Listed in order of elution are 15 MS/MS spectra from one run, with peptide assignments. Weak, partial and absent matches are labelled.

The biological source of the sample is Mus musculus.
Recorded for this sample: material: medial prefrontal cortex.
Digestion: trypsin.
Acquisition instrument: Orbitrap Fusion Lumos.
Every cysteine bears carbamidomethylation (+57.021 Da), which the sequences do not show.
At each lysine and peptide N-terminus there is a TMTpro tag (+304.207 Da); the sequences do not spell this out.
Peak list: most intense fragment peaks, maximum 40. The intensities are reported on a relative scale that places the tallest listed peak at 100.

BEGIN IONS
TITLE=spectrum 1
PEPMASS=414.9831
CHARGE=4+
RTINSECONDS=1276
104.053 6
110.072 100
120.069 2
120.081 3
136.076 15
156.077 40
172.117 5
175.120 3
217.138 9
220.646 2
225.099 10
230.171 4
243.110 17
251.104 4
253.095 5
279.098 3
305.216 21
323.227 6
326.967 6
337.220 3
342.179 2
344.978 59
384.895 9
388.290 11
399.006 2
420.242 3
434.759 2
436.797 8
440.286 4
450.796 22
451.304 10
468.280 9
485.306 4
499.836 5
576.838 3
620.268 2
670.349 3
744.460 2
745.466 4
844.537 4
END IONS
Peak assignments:
immonium H: 110.072
y1: 156.077
b2²⁺: 450.796
intact tag: 305.216
y2: 243.110
immonium Y: 136.076
y2-H2O: 225.099
b4³⁺: 384.895
b1: 468.280
internal-HD: 253.095
internal-DY-CO: 251.104
a1: 440.286
b4²⁺: 576.838
internal-DY: 279.098
y5: 620.268
y3: 342.179
Possible identities:
- YKHDYVSH (almost certain)
Modifications: only the fixed ones; Chemical formula: C64[13C]14H115N15[15N]4O20; Calculated monoisotopic mass: 1655.8917 Da; Order taken from the database: none

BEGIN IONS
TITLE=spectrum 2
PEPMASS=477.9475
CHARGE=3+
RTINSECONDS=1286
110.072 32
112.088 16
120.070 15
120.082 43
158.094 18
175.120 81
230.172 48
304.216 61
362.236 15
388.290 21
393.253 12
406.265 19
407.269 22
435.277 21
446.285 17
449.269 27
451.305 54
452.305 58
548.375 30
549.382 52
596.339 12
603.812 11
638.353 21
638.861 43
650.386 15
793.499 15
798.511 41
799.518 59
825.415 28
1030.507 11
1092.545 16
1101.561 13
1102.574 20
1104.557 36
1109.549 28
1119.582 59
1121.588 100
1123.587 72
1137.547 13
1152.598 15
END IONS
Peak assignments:
y1: 175.120
y2²⁺: 304.216
immonium F: 120.082
b5: 825.415
b2: 449.269
y1-NH3: 158.094
immonium R-NH3: 112.088
b1: 362.236
b3: 596.339
Possible identities:
- GSFNDKR (almost certain)
Modifications: only the fixed ones; Chemical formula: C50[13C]14H104N14[15N]4O18; Calculated monoisotopic mass: 1430.8127 Da; Order taken from the database: N4-D5

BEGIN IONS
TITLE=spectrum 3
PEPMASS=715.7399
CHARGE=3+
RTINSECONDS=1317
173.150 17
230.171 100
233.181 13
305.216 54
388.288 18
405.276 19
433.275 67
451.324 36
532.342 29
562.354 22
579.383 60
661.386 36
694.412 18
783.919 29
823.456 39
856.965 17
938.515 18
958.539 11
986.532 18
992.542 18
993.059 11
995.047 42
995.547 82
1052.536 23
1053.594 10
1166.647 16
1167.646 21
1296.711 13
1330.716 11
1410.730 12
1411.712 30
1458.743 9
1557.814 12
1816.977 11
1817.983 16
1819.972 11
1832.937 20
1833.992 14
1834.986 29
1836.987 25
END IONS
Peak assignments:
b1: 433.275
y2: 579.383
intact tag: 305.216
y4: 823.456
y1: 451.324
b3: 661.386
b8²⁺: 783.919
b2: 532.342
y6: 1052.536
y2-NH3: 562.354
a1: 405.276
y3: 694.412
y9²⁺: 856.965
Possible identities:
- QVEKNDEDQK (almost certain)
Modifications: only the fixed ones; Chemical formula: C73[13C]21H156N18[15N]6O31; Calculated monoisotopic mass: 2144.1895 Da; Order taken from the database: N5-D6

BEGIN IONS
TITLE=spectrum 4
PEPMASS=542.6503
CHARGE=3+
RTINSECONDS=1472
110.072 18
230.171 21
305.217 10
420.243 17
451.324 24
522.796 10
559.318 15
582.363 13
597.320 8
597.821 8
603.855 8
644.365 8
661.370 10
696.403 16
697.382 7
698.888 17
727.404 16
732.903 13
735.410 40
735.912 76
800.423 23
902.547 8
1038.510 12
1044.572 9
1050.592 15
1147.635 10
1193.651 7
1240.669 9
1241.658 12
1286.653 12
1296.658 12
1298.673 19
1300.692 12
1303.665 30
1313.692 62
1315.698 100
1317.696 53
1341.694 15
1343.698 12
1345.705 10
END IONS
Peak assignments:
y1: 451.324
b5-NH3: 800.423
b1: 420.243
y3: 696.403
b2-NH3: 559.318
y7: 1050.592
y2: 582.363
intact tag: 305.217
b7²⁺: 522.796
b7: 1044.572
y8²⁺: 603.855
Possible identities:
- DRPSGINMK (almost certain)
Modifications: only the fixed ones; Chemical formula: C57[13C]14H122N16[15N]4O20S; Calculated monoisotopic mass: 1624.9216 Da; Order taken from the database: P3-I6

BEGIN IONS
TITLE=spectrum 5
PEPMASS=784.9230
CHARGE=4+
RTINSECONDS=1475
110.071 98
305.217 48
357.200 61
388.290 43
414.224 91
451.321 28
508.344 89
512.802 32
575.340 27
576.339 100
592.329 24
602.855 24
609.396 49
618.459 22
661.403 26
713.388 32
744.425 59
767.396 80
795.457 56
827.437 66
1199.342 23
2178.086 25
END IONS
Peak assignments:
b3: 576.339
immonium H: 110.071
b5²⁺: 414.224
y2: 508.344
b5: 827.437
b4²⁺: 357.200
b8²⁺: 744.425
y5: 795.457
y3: 609.396
intact tag: 305.217
b4: 713.388
y1: 451.321
internal-PMK: 661.403
Possible identities:
- AAEHNPMKPEVAGEGSQGETGK (highly likely)
Modifications: only the fixed ones; Chemical formula: C115[13C]21H221N31[15N]6O44S; Calculated monoisotopic mass: 3135.6440 Da; Order taken from the database: A1-E3, P6-K8, P9-Q17, G18-E19

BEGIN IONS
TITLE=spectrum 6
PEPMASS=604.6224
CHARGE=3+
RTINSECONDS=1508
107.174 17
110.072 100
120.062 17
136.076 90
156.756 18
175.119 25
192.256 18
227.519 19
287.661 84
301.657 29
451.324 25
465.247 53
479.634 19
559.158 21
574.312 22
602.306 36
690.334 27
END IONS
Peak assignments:
immonium H: 110.072
immonium Y: 136.076
b1: 465.247
b2: 602.306
b2²⁺: 301.657
y5: 690.334
y1: 175.119
a2: 574.312
Possible identities:
- CHYIEDNCLQR (highly likely)
Modifications: only the fixed ones; Chemical formula: C69[13C]7H119N21[15N]2O24S2; Calculated monoisotopic mass: 1810.8415 Da; Order taken from the database: Y3-D6, N7-Q10

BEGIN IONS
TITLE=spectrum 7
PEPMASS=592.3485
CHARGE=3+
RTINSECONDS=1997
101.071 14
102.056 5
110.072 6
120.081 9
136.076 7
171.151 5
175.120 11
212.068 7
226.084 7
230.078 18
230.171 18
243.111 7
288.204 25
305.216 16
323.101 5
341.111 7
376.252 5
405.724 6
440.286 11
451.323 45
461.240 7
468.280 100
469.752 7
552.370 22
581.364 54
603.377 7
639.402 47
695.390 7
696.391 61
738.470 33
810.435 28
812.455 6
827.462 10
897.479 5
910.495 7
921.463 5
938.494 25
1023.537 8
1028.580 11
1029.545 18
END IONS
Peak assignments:
b1: 468.280
b3: 696.391
b2: 581.364
y3: 639.402
y1: 451.323
y4: 738.470
b4: 810.435
b5: 938.494
y2: 552.370
internal-DN: 230.078
intact tag: 305.216
immonium Q: 101.071
a1: 440.286
internal-NQ: 243.111
immonium Y: 136.076
a5: 910.495
b5-NH3: 921.463
Possible identities:
- YIDNQVVSTK (almost certain)
Modifications: only the fixed ones; Chemical formula: C67[13C]14H133N15[15N]4O24; Calculated monoisotopic mass: 1774.0122 Da; Order taken from the database: none

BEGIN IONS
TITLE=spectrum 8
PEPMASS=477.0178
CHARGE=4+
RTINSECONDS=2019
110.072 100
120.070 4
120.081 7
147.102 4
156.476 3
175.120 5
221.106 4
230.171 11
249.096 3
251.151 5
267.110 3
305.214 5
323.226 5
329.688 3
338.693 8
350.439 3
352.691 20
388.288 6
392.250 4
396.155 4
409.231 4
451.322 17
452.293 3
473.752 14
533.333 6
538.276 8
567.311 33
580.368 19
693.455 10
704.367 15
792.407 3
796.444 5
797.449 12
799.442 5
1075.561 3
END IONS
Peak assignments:
immonium H: 110.072
b2: 567.311
b3²⁺: 352.691
y2: 580.368
y1: 451.322
b3: 704.367
b5²⁺: 473.752
y3: 693.455
b6²⁺: 538.276
immonium F: 120.081
b4-H2O: 799.442
internal-HL: 251.151
intact tag: 305.214
internal-EEH: 396.155
b4²⁺: 409.231
internal-EH: 267.110
b6: 1075.561
b1: 452.293
Possible identities:
- FDHLEEHLEK (almost certain)
Modifications: only the fixed ones; Chemical formula: C74[13C]14H135N17[15N]4O25; Calculated monoisotopic mass: 1904.0289 Da; Order taken from the database: none

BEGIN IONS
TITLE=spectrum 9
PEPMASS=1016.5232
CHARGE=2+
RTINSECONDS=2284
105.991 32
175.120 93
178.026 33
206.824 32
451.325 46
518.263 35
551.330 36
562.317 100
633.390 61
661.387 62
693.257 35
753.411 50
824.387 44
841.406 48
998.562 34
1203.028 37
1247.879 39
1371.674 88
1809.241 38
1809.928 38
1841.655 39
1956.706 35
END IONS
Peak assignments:
b3: 562.317
y1: 175.120
y12: 1371.674
b4: 661.387
a4: 633.390
y7: 841.406
y7-NH3: 824.387
y4: 518.263
Possible identities:
- EAGVPGQFTPPEDLDR (highly likely)
Modifications: only the fixed ones; Chemical formula: C83[13C]7H139N21[15N]2O30; Calculated monoisotopic mass: 2031.0234 Da; Order taken from the database: E1-G3, P5-T9, P10-E12, D13-D15

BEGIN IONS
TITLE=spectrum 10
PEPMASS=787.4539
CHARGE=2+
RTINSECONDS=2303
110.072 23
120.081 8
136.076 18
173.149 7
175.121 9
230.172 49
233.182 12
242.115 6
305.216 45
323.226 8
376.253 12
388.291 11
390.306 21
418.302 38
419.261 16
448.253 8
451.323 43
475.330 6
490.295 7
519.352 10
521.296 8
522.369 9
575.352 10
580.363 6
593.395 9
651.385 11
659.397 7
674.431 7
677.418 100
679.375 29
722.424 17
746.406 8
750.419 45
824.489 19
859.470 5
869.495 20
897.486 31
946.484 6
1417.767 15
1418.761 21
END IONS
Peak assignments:
y3: 677.418
b4: 750.419
intact tag: 305.216
y1: 451.323
b1: 418.302
b5: 897.486
b3: 679.375
a1: 390.306
a5: 869.495
y4: 824.489
a4: 722.424
a3: 651.385
b2: 519.352
immonium F: 120.081
y2: 580.363
Possible identities:
- LTCAFPEK (almost certain)
Modifications: only the fixed ones; Chemical formula: C59[13C]14H118N12[15N]4O19S; Calculated monoisotopic mass: 1572.8831 Da; Order taken from the database: none

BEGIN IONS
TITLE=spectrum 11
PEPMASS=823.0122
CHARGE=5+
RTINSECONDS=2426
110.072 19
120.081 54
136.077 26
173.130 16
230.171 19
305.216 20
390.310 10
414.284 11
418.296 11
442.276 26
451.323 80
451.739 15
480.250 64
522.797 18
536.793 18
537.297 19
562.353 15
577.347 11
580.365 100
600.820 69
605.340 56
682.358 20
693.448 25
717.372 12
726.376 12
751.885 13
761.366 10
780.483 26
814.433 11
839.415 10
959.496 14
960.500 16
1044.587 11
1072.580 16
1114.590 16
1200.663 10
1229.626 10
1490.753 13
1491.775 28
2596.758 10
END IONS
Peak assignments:
y2: 580.365
y1: 451.323
b8²⁺: 600.820
b6²⁺: 480.250
b2: 605.340
immonium F: 120.081
b1: 442.276
immonium Y: 136.077
y4: 780.483
y3: 693.448
intact tag: 305.216
b9²⁺: 682.358
immonium H: 110.072
b7²⁺ iso1: 537.297
b7²⁺: 536.793
b6 iso1: 960.500
b7: 1072.580
y2-H2O: 562.353
b5²⁺: 451.739
b6: 959.496
a1: 414.284
a2: 577.347
a7: 1044.587
Possible identities:
- HYPEAGIQYSSTTTGDGRPLDIEFSGSCSLEK (highly likely)
Modifications: only the fixed ones; Chemical formula: C166[13C]14H278N42[15N]4O61S; Calculated monoisotopic mass: 4110.0137 Da; Order taken from the database: P3-A5, S10-C28

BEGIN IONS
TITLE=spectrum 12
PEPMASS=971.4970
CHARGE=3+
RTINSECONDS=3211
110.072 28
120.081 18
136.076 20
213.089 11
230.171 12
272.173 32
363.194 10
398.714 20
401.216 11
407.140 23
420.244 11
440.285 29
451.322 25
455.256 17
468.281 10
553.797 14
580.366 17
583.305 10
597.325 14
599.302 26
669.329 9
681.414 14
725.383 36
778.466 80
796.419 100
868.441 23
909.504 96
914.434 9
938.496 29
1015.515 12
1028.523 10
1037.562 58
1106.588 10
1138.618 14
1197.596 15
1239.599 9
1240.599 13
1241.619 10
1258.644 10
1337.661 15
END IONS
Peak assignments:
b4: 796.419
b5: 909.504
y4: 778.466
b6: 1037.562
b3: 725.383
a1: 440.285
y5: 938.496
y1: 451.322
immonium Y: 136.076
y2: 580.366
b7: 1197.596
y3: 681.414
b2: 597.325
y7: 1138.618
b1: 468.281
Possible identities:
- YEQAIQCYTEAISLCPTEK (almost certain)
Modifications: only the fixed ones; Chemical formula: C115[13C]14H204N26[15N]4O41S2; Calculated monoisotopic mass: 2911.4593 Da; Order taken from the database: Y8-I12, S13-L14

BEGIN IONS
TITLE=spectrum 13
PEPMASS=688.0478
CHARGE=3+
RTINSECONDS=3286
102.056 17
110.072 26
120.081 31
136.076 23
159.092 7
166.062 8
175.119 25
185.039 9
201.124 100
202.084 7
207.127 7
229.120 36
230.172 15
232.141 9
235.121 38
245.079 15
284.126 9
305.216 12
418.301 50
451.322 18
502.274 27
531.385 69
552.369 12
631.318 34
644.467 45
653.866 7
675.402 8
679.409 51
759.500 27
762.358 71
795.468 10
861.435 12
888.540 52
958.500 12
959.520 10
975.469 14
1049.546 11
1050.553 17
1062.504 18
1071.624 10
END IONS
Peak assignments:
y7: 762.358
b2: 531.385
b1: 418.301
b3: 644.467
y6: 631.318
y5: 502.274
y1: 175.119
y10: 1062.504
immonium E: 102.056
y9: 975.469
y8: 861.435
intact tag: 305.216
Possible identities:
- LIINELSNVMEANAAR (almost certain)
Modifications: only the fixed ones; Chemical formula: C82[13C]7H153N23[15N]2O28S; Calculated monoisotopic mass: 2061.1213 Da; Order taken from the database: N4-L6, A12-A15

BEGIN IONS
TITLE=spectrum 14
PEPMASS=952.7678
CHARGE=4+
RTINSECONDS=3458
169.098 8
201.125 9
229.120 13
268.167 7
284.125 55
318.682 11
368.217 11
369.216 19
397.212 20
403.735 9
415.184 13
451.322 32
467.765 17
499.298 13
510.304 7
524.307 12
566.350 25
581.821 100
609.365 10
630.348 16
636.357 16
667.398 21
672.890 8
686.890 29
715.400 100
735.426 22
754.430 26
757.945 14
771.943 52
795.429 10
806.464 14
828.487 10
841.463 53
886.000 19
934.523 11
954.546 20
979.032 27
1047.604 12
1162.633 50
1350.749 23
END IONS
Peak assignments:
b8²⁺: 581.821
b11²⁺: 715.400
internal-PAD: 284.125
y5: 841.463
b12²⁺: 771.943
b8: 1162.633
y1: 451.322
b10²⁺: 686.890
b16²⁺: 979.032
y4: 754.430
y2: 566.350
y10: 1350.749
b4: 735.426
y3: 667.398
internal-PADI: 397.212
y6: 954.546
b14²⁺: 886.000
b6²⁺: 467.765
b3: 636.357
b9²⁺: 630.348
b5: 806.464
internal-LDAD: 415.184
b2: 499.298
internal-LD: 229.120
b7²⁺: 524.307
b7: 1047.604
b3²⁺: 318.682
b6: 934.523
b4²⁺: 368.217
b13²⁺: 828.487
internal-PLGILD: 609.365
internal-IS: 201.125
b5²⁺: 403.735
internal-PA: 169.098
internal-PLG: 268.167
Possible identities:
- GHHVAQLDPLGILDADLDSSVPADIISSTDK (almost certain)
Modifications: only the fixed ones; Chemical formula: C154[13C]14H273N39[15N]4O56; Calculated monoisotopic mass: 3807.0187 Da; Order taken from the database: G1-H2, A15-D16, L17-V21, P22-I25

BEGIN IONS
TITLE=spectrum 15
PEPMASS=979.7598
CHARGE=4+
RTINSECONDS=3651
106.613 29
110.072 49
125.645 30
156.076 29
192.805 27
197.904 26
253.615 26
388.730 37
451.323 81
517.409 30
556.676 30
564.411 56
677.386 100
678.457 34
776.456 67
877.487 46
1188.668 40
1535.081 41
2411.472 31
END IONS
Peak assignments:
b4: 677.386
y1: 451.323
b5: 776.456
y2: 564.411
y3: 678.457
Possible identities:
- SDGLVTDSSAELQALEQQLEEAQTENFNIK (about even)